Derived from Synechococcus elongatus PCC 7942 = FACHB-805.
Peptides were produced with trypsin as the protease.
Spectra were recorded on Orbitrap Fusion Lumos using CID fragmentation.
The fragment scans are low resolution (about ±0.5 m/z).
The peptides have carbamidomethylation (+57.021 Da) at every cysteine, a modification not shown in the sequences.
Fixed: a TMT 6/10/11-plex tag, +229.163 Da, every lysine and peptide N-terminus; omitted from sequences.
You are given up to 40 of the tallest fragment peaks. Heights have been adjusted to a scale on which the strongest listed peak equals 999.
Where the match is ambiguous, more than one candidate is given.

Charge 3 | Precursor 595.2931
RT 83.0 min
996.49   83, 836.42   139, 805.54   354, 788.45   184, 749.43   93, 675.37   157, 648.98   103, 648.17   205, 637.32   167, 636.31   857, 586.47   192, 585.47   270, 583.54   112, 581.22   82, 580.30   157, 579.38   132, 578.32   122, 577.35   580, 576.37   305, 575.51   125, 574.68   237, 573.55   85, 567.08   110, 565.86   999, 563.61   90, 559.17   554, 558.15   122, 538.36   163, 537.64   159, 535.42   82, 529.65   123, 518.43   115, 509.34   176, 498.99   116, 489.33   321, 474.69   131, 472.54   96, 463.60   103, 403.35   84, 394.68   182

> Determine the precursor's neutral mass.
The m/z less the proton mass (1.00728), all multiplied by 3, is 1782.857 Da.

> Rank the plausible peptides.
EMQGLCSLFDQAR
Match probability: 0.99
Other contenders: -

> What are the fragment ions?
ion	m/z
y4	489.33
y5	636.31
y6	749.43
y7	836.42
y8	996.49
y8^2+	498.99
b4	675.37
b5	788.45
b6^2+	474.69
b7^2+	518.43
b12^2+	805.54
b7-H2O^2+	509.34
b8-H2O^2+	565.86
y11^2+ or b9^2+	648.17
y5 iso1	637.32